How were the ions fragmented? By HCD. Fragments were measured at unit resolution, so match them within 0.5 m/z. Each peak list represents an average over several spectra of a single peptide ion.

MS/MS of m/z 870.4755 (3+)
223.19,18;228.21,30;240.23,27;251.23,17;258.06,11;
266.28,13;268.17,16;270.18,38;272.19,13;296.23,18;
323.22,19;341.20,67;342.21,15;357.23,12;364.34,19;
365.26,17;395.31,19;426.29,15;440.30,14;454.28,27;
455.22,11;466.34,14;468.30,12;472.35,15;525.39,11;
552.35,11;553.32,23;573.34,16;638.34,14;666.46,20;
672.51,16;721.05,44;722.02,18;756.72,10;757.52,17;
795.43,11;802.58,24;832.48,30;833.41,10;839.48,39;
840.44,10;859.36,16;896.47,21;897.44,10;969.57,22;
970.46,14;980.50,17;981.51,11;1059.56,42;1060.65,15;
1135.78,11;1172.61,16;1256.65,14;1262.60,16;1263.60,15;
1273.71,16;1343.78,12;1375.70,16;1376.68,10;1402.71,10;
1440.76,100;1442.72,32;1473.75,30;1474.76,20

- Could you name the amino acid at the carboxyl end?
  R (arginine).

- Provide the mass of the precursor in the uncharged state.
  2608.405 Da, which is the difference m/z − 1.00728 multiplied by 3.

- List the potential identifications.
  VKLPAGDLVLYPSSSLHC[Carbamidomethyl]VTPVTR
Confidence: very strong
Other contenders: -

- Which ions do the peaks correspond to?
  1440.76  y13
341.20  b3 or b7^2
721.05  y13^2 or b14^2
832.48  y7
228.21  b2
454.28  y4-18
802.58  y14^2
969.57  y8
323.22  b3-18
672.51  y6 or y12^2
573.34  y5
472.35  y4
970.46  y8 isotope
1256.65  y11
357.23  y3-18
1343.78  y12
455.22  y4-18 isotope
833.41  y7 isotope

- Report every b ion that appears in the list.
  b2.

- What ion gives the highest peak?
  Ion y13 is the peak at m/z 1440.76: the last 13 residues (PSSSLHCVTPVTR), charge 1+.